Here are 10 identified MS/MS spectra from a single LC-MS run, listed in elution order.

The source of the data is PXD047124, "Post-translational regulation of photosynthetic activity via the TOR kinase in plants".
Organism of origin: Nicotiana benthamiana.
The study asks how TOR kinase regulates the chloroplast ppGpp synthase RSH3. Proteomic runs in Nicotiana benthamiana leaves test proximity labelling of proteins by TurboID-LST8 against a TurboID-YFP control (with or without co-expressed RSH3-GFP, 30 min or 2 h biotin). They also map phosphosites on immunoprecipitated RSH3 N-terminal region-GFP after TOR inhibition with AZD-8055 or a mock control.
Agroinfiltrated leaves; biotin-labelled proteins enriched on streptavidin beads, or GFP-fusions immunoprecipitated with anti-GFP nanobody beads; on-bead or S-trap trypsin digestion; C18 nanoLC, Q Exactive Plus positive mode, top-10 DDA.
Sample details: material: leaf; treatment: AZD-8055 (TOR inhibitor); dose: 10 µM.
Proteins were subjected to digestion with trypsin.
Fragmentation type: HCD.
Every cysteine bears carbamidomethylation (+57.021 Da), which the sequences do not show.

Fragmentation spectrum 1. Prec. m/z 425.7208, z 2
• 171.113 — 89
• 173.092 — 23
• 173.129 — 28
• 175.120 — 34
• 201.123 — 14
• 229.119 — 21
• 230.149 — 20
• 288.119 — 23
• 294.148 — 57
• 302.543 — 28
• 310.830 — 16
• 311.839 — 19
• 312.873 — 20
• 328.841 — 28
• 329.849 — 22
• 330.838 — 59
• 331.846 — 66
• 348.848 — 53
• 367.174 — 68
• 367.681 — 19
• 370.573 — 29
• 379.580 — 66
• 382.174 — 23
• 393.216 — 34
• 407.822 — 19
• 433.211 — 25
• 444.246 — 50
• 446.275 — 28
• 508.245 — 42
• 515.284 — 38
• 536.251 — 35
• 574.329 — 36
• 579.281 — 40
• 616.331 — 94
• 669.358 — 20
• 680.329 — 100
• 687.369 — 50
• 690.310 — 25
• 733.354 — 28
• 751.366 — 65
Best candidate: VATADVM[Oxidation]K
Confidence in the match: 99%
Competing matches: none
PTMs: oxidation on M7
Formula: C35H63N9O13S
Share of listed intensity explained: 47%
Bond coverage: 6 of 7
Neutral mass: 849.427 Da
Assigned peaks:
294.148 → y2
393.216 → y3
508.245 → y4
579.281 → y5
680.329 → y6
751.366 → y7
171.113 → b2
230.149 → y2-CH4SO
444.246 → y4-CH4SO
515.284 → y5-CH4SO
616.331 → y6-CH4SO
687.369 → y7-CH4SO
733.354 → y7-H2O
288.119 → int TAD

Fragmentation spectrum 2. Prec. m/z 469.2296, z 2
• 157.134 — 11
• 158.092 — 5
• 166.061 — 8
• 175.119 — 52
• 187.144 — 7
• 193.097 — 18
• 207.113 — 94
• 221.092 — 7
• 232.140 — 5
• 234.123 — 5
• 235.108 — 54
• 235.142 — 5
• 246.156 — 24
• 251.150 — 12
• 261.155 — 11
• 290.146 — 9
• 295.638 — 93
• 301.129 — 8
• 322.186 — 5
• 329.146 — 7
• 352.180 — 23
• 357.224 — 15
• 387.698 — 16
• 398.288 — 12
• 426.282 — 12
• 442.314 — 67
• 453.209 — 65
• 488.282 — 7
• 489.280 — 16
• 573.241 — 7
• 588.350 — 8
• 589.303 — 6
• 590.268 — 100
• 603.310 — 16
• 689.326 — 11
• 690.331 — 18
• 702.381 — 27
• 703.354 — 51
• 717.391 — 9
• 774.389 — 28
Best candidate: YAIHYDR
Confidence in the match: 99%
Competing matches: none
PTMs: none
Formula: C43H60N12O12
Share of listed intensity explained: 66%
Bond coverage: 6 of 6
Neutral mass: 936.445 Da
Assigned peaks:
175.119 → y1
290.146 → y2
453.209 → y3
590.268 → y4
295.638 → y4^2
703.354 → y5
352.180 → y5^2
774.389 → y6
387.698 → y6^2
235.108 → b2
158.092 → y1-NH3
573.241 → y4-NH3
234.123 → b4-H2O^2
207.113 → a2
251.150 → int IH
301.129 → int HY
322.186 → int AIH

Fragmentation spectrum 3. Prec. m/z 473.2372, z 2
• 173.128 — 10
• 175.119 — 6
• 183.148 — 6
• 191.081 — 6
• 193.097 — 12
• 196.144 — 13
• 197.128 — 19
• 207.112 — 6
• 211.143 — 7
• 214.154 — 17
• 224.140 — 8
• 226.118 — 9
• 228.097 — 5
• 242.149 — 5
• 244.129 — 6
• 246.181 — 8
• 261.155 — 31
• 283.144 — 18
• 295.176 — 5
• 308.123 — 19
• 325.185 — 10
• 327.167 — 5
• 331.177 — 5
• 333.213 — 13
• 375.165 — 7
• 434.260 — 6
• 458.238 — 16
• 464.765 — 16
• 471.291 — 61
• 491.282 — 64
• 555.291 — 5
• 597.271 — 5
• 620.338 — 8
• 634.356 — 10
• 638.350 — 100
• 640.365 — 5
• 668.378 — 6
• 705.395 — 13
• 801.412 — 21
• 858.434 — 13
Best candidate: SGYFGTSVK
Confidence in the match: 99%
Competing matches: none
PTMs: none
Formula: C43H64N10O14
Share of listed intensity explained: 42%
Bond coverage: 7 of 8
Neutral mass: 944.460 Da
Assigned peaks:
246.181 → y2
333.213 → y3
434.260 → y4
491.282 → y5
638.350 → y6
801.412 → y7
858.434 → y8
308.123 → b3
620.338 → y6-H2O

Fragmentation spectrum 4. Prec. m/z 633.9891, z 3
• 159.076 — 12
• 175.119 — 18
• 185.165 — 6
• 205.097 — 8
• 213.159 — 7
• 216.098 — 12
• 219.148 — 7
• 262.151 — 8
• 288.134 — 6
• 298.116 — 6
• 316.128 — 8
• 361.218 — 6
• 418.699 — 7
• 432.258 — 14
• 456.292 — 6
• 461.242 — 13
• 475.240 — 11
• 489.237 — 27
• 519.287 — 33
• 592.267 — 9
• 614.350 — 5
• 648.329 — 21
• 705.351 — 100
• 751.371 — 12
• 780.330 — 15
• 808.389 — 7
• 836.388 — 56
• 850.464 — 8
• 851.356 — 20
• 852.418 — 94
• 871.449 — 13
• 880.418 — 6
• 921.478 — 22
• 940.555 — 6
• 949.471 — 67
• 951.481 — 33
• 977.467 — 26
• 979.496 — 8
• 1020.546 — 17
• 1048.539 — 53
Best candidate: SASSRPSYIVFGESAVSR
Confidence in the match: 99%
Competing matches: none
PTMs: none
Formula: C82H130N24O28
Share of listed intensity explained: 80%
Bond coverage: 12 of 17
Neutral mass: 1898.945 Da
Assigned peaks:
175.119 → y1
262.151 → y2
361.218 → y3
432.258 → y4
519.287 → y5
648.329 → y6
705.351 → y7
852.418 → y8
951.481 → y9
871.449 → y16^2
159.076 → b2
489.237 → b5
836.388 → b8
418.699 → b8^2
949.471 → b9
475.240 → b9^2
1048.539 → b10
461.242 → a5
808.389 → a8
921.478 → a9
1020.546 → a10
185.165 → int IV-CO
205.097 → int FG
213.159 → int IV

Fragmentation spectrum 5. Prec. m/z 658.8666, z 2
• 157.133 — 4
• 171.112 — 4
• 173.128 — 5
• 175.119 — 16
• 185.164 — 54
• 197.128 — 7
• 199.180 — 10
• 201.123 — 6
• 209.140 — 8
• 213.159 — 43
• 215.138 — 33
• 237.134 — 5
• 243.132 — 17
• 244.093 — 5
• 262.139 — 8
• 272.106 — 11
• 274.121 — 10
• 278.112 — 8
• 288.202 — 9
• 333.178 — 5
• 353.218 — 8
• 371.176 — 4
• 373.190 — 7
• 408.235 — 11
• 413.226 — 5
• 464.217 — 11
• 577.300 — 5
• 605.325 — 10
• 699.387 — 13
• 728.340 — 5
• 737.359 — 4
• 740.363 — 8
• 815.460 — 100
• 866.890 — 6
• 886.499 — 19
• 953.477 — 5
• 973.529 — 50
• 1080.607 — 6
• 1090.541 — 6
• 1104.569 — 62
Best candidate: VIMSAPLSTELR
Confidence in the match: 99%
Competing matches: none
PTMs: none
Formula: C57H101N15O18S
Share of listed intensity explained: 72%
Bond coverage: 7 of 11
Neutral mass: 1315.719 Da
Assigned peaks:
175.119 → y1
288.202 → y2
605.325 → y5
815.460 → y7
408.235 → y7^2
886.499 → y8
973.529 → y9
1104.569 → y10
213.159 → b2
413.226 → b4-H2O
185.164 → a2
173.128 → int LS-CO
201.123 → int LS
215.138 → int EL-CO
243.132 → int EL

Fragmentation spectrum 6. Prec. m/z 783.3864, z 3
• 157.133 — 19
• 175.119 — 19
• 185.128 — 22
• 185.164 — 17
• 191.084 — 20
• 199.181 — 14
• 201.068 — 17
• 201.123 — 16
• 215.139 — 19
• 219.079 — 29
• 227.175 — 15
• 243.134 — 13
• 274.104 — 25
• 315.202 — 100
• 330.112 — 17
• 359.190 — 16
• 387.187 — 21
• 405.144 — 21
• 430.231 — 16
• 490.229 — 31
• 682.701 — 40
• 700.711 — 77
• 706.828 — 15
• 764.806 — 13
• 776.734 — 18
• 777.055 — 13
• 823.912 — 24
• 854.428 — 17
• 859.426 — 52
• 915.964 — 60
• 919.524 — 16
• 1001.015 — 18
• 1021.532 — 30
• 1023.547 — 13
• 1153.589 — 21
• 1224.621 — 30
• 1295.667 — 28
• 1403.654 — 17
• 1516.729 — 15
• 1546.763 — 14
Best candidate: MSEGIIATSYSAGDKFFIDPAK
Confidence in the match: 90%
Competing matches: none
PTMs: none
Formula: C106H162N24O34S
Share of listed intensity explained: 53%
Bond coverage: 9 of 21
Neutral mass: 2347.137 Da
Assigned peaks:
315.202 → y3
430.231 → y4
1295.667 → y12
823.912 → y15^2
859.426 → y16^2
915.964 → y17^2
1001.015 → y19^2
219.079 → b2
405.144 → b4
201.123 → y2-NH3
201.068 → b2-H2O
330.112 → b3-H2O
191.084 → a2
157.133 → int IA-CO
185.128 → int IA
199.181 → int II-CO
227.175 → int II
274.104 → int SEG
387.187 → int SEGI

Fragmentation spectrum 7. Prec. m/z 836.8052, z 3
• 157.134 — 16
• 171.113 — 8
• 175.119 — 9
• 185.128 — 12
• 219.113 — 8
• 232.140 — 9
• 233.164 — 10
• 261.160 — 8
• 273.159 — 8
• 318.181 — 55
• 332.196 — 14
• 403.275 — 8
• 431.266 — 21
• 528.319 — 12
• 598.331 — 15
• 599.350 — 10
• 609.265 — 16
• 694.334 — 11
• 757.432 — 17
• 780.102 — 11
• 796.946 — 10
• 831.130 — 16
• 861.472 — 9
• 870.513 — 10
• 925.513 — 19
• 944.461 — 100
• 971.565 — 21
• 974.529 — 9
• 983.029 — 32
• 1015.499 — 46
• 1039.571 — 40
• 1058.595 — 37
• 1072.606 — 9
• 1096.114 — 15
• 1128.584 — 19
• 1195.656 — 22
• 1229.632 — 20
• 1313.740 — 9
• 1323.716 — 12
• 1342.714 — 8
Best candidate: GLFIIDKEGVIQHSTINNLAIGR
Confidence in the match: 99%
Competing matches: none
PTMs: none
Formula: C112H186N32O33
Share of listed intensity explained: 61%
Bond coverage: 16 of 22
Neutral mass: 2507.394 Da
Assigned peaks:
175.119 → y1
232.140 → y2
757.432 → y7
870.513 → y8
971.565 → y9
1058.595 → y10
1195.656 → y11
598.331 → y11^2
1323.716 → y12
796.946 → y15^2
861.472 → y16^2
925.513 → y17^2
983.029 → y18^2
1039.571 → y19^2
1096.114 → y20^2
780.102 → y21^3
171.113 → b2
318.181 → b3
431.266 → b4
1072.606 → b10
1313.740 → b12
831.130 → prec-NH3^3
157.134 → int LA-CO
185.128 → int LA
233.164 → int LF-CO
261.160 → int LF

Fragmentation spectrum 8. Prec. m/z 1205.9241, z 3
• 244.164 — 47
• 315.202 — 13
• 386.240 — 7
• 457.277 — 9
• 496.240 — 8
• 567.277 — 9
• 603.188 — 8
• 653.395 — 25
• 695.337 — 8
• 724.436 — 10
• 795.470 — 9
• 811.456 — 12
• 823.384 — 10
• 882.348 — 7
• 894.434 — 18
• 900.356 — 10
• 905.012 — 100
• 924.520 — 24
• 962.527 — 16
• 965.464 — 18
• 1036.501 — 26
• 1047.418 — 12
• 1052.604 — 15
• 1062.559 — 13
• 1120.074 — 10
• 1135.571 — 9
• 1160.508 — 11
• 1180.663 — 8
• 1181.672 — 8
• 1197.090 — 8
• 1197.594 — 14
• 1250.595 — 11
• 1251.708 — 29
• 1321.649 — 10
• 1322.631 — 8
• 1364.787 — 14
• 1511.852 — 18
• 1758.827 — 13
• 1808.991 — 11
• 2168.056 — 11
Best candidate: ILLDVADALEANEEEILAENEADVAAAQQAGYEK
Confidence in the match: 90%
Competing matches: none
PTMs: none
Formula: C155H247N39O60
Share of listed intensity explained: 22%
Bond coverage: 11 of 33
Neutral mass: 3614.750 Da
Assigned peaks:
496.240 → y4
567.277 → y5
695.337 → y6
823.384 → y7
894.434 → y8
965.464 → y9
1036.501 → y10
1135.571 → y11
1250.595 → y12
1321.649 → y13
811.456 → b8

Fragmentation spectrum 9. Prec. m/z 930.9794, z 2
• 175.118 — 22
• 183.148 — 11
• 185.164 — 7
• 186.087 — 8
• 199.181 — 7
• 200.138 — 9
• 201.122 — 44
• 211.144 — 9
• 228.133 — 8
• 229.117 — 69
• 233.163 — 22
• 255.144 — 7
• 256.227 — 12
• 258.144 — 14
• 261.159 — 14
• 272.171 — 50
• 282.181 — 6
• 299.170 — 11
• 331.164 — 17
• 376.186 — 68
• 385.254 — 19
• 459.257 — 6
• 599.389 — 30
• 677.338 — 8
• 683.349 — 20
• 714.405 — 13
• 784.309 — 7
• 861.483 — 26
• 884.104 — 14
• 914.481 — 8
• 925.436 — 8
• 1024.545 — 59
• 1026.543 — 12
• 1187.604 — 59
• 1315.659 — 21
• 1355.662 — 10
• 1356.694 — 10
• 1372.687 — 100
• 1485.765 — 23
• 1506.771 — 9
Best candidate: DLFLGQYYFDTLLPR
Confidence in the match: 99%
Competing matches: none
PTMs: none
Formula: C90H129N19O24
Share of listed intensity explained: 79%
Bond coverage: 12 of 14
Neutral mass: 1859.944 Da
Assigned peaks:
175.118 → y1
272.171 → y2
385.254 → y3
599.389 → y5
714.405 → y6
861.483 → y7
1024.545 → y8
1187.604 → y9
1315.659 → y10
1372.687 → y11
1485.765 → y12
229.117 → b2
376.186 → b3
255.144 → y2-NH3
1355.662 → y11-NH3
201.122 → a2
183.148 → int LP-CO
186.087 → int GQ
211.144 → int LP
233.163 → int LF-CO
261.159 → int LF
299.170 → int LGQ

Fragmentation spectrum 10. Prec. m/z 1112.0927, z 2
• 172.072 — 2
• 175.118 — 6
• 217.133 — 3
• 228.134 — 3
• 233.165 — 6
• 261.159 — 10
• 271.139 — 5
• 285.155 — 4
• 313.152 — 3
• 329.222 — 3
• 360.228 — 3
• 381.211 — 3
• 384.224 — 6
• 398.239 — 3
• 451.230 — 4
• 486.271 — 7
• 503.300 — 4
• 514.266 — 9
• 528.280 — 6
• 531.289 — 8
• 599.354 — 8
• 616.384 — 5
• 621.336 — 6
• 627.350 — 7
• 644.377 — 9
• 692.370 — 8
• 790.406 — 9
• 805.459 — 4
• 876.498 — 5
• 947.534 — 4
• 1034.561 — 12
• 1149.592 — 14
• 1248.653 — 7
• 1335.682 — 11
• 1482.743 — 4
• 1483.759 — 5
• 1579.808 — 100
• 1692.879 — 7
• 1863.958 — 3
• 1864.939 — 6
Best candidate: LFVGNLPFSVDSAALAGLFER
Confidence in the match: 99%
Competing matches: none
PTMs: none
Formula: C104H159N25O29
Share of listed intensity explained: 88%
Bond coverage: 16 of 20
Neutral mass: 2222.171 Da
Assigned peaks:
175.118 → y1
451.230 → y3
621.336 → y5
692.370 → y6
805.459 → y7
876.498 → y8
947.534 → y9
1034.561 → y10
1149.592 → y11
1248.653 → y12
1335.682 → y13
1482.743 → y14
1579.808 → y15
790.406 → y15^2
1692.879 → y16
1863.958 → y18
261.159 → b2
360.228 → b3
531.289 → b5
644.377 → b6
514.266 → b5-NH3
627.350 → b6-NH3
233.165 → a2
503.300 → a5
616.384 → a6
172.072 → int GN
228.134 → int NL
271.139 → int VGN
285.155 → int GNL
384.224 → int VGNL
1483.759 → y14 isotope